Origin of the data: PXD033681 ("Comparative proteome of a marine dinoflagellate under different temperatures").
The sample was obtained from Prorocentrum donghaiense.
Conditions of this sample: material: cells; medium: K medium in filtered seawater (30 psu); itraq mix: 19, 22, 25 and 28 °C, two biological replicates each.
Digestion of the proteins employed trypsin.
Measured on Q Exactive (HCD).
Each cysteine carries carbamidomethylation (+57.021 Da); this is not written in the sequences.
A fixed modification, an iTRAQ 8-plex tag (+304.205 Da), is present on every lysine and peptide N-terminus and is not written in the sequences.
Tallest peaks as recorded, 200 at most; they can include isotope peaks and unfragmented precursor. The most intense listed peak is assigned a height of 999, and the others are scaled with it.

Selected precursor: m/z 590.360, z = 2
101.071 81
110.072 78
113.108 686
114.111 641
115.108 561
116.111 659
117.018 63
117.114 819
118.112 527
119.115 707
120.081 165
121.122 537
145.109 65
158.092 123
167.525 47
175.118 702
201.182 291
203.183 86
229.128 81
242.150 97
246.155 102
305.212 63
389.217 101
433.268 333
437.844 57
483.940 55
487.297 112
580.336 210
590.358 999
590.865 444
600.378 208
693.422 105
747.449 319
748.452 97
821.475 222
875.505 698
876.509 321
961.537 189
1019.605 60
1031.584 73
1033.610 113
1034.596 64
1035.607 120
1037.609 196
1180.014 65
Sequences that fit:
- QFLQIAR, probability 0.50
- QFIQLAR, probability 0.50
The sequence fits with Ile and with Leu.
Observed mass: 1178.705 Da
Annotation, taking the likeliest candidate: 590.358 [precursor++]; 117.114 [reporter ion]; 119.115 [reporter ion]; 175.118 [y1]; 113.108 [reporter ion]; 116.111 [reporter ion]; 114.111 [reporter ion]; 115.108 [reporter ion]; 121.122 [reporter ion]; 118.112 [reporter ion]; 433.268 [b1]; 747.449 [y6]; 821.475 [b4]; 580.336 [b2]; 600.378 [y5]; 158.092 [y1-NH3]; 487.297 [y4]; 693.422 [b3]; 246.155 [y2]; 389.217 [int. FLQ]; 748.452 [y6 isotope]; 242.150 [int. LQ]; 229.128 [y2-NH3]; 101.071 [Imm-Q]; 305.212 [cleaved tag]